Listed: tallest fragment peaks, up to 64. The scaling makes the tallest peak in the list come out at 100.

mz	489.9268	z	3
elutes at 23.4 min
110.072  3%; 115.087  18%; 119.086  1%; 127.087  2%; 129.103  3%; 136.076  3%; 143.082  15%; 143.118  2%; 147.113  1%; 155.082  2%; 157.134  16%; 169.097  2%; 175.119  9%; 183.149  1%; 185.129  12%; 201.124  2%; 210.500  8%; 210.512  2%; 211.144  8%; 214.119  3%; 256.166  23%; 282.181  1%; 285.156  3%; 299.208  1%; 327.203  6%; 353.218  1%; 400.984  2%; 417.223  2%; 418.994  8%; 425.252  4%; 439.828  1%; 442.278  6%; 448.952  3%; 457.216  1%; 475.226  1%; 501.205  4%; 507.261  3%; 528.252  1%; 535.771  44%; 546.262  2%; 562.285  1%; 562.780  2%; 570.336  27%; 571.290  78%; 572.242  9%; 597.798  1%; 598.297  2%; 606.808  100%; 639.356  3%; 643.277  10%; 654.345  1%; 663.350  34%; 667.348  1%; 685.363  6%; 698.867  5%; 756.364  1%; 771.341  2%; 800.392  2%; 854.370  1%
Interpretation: AALAAGGRDN[Deamidated]GAPGIR - 0.50; or AALAAGGRDN[Deamidated]GAPGLR - 0.50
Neutral mass: 1466.759 Da
Peaks accounted for under the best match:
mz,ion
115.087,a2
127.087,internal PG-CO
143.082,b2
155.082,internal PG
157.134,internal AL-CO
169.097,internal AP
175.119,y1
185.129,internal AL
256.166,b3
299.208,a4
327.203,b4
425.252,y4-NH3
442.278,y4
507.261,y10++
535.771,y11++
562.780,y12-NH3++
570.336,y6
571.290,y12++
597.798,y13-H2O++
598.297,y13-NH3++
606.808,y13++
654.345,y14-H2O++
663.350,y14++
685.363,y7
698.867,y15++
800.392,y8

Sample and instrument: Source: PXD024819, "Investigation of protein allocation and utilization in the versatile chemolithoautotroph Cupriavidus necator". Sample source (organism): Cupriavidus necator H16. Sample details: strain: H16 (DSM 428); genome: GCA_000009285.2; material: whole cells; setting: chemostat steady state; medium: minimal medium, ammonium limitation (fructose carbon source); dilution rate: 0.20 per hour. The proteins had been digested by trypsin. The peptide ions were fragmented by HCD; the mass spectrometer was Q Exactive HF.